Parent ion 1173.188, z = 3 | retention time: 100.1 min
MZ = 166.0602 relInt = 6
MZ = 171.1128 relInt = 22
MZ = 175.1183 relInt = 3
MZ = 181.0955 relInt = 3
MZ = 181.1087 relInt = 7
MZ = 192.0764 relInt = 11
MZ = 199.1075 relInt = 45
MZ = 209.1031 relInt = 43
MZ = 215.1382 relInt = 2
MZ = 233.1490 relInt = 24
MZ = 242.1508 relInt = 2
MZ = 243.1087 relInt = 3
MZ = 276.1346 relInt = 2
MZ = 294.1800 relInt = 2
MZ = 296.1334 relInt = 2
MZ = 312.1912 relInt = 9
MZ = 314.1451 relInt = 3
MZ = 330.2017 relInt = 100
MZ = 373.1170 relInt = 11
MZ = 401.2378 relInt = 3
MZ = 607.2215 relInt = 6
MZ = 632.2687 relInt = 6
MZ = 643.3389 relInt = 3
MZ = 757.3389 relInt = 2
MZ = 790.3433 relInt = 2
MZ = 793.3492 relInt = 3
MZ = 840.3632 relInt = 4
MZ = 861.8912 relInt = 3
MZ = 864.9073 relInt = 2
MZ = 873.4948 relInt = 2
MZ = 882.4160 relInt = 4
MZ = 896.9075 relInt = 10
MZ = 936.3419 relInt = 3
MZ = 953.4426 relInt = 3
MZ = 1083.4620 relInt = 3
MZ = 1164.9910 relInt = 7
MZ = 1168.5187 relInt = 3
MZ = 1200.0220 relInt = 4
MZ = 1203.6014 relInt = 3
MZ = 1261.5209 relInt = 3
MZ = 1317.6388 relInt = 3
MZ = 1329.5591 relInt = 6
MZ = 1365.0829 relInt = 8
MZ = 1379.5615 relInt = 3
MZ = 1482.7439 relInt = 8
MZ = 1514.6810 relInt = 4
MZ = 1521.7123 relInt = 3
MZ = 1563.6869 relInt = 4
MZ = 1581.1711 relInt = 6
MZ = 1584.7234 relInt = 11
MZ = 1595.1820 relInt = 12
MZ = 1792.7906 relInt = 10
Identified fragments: y2 +TI at 233.1490, y3 +P at 330.2017, y4 +A at 401.2378, y7 +QGG at 643.3389, b2 +AH at 209.1031, b8 at 840.3632, b9 +L at 953.4426, b11 +HL at 1203.6014, b12 +N at 1317.6388, b16 at 1792.7906, b16++ at 896.9075, b21++ at 1200.0220, y2-H2O at 215.1382, y3-H2O at 312.1912, a2 at 181.1087, int(PT-CO) at 171.1128, int(PT-H2O) at 181.0955, int(PT) at 199.1075, int(GNA) at 243.1087, int(FQ) at 276.1346, int(QGGA) at 314.1451, int(PC(+57.02)D) at 373.1170, int(PC(+57.02)DYA) at 607.2215, int(PFTGND) at 632.2687
Shortlist:
1) AHPFTGNDLHLNM(+15.99)QEAPC(+57.02)DYASGNAFQGGAPTI	0.90
Modified residues: oxidation on M13 and carbamidomethylation on C18
Elemental formula: C151H221N43O51S2
Monoisotopic mass: 3516.5463 Da
Explained intensity: 72%
Bond coverage: 11 of 32
Source protein: Mandelate racemase/muconate lactonizing enzyme family protein (SPOA0428, Q5LKF3)
Location: 376-408
Taxon: Ruegeria pomeroyi
Observed mass: 3516.542 Da
Residues the ladder does not order: A1-H2, P3-D8, H10-L11, M13-A16, P17-A21, S22-F26, Q27-G29, T32-I33

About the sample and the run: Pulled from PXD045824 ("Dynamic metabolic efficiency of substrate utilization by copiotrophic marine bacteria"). Species in the dataset: Alteromonas macleodii and Ruegeria pomeroyi DSS-3. Sample details: strain: DSS-3; material: cells; medium: acetate. The sample was digested using trypsin. Spectrometer: Orbitrap Fusion.